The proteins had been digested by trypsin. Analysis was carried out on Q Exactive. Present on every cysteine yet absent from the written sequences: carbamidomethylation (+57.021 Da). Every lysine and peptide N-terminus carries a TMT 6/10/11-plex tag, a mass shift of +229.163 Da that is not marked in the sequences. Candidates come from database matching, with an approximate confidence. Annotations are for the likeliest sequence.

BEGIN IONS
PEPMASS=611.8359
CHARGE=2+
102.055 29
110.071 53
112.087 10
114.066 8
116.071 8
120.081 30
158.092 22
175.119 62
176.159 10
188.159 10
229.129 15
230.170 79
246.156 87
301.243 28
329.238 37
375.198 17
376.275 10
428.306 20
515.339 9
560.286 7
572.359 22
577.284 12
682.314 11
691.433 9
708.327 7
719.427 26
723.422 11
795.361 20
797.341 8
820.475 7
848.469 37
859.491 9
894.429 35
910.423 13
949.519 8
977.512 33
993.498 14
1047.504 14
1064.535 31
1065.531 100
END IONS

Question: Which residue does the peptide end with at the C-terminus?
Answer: R (arginine).

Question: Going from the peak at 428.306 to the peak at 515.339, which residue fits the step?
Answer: Observed 87.033, residue mass 87.032, matched to serine (S).

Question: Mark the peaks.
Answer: 246.16 -> y2; 230.17 -> intact tag; 175.12 -> y1; 329.24 -> b1; 848.47 -> b6; 894.43 -> y8; 977.51 -> b7; 120.08 -> immonium F; 102.06 -> immonium E; 301.24 -> a1; 719.43 -> b5; 572.36 -> b4; 158.09 -> y1-17; 795.36 -> y7; 428.31 -> b2; 375.20 -> y3; 229.13 -> y2-17; 112.09 -> immonium R-17; 515.34 -> b3; 691.43 -> a5; 949.52 -> a7; 820.48 -> a6; 708.33 -> y6

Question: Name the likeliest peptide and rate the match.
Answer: VVSGFEEAR [high]

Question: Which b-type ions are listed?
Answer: b1, b2, b3, b4, b5, b6 and b7.